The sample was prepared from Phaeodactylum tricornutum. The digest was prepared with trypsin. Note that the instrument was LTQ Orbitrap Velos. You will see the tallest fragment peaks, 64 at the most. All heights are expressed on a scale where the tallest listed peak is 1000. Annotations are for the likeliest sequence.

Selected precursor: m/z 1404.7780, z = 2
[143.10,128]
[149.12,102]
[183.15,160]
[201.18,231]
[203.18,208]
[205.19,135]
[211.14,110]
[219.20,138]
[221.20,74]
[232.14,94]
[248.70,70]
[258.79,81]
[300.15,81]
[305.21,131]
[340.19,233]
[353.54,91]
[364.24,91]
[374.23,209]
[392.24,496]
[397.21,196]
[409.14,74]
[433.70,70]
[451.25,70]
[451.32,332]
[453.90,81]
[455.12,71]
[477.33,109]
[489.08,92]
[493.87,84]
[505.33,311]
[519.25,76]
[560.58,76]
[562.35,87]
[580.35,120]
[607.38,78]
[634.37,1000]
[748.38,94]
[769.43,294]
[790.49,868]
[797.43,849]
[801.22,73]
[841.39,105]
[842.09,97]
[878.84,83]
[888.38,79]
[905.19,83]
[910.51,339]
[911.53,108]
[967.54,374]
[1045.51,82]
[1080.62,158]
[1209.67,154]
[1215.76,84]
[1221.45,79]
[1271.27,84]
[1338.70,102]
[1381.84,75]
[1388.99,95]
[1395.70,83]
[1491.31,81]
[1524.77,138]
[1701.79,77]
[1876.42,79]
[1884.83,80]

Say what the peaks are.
{"451.32": "y1 +K(+304.21)", "580.35": "y2 +E", "790.49": "y4 +PI", "392.24": "b1 +(+304.21)-S", "505.33": "b2 +L", "634.37": "b3 +E", "797.43": "b4 +Y", "910.51": "b5 +I", "967.54": "b6 +G", "1080.62": "b7 +L", "1209.67": "b8 +E", "1338.70": "b9 +E", "1395.70": "b10 +G", "562.35": "y2-H2O", "364.24": "a1", "477.33": "a2", "769.43": "a4", "183.15": "PL-CO internal", "211.14": "PL internal", "300.15": "GLE internal", "340.19": "PLE internal"}

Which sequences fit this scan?
1. (+304.21)-SLEYIGLEEGQPLEGVPIEK(+304.21) [almost certain]

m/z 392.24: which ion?
mz=392.24; ion=b1; description=the first residue (S), charge 1+

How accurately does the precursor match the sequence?
Calculation gives m/z 1404.7782, hence an error of -0.1 ppm.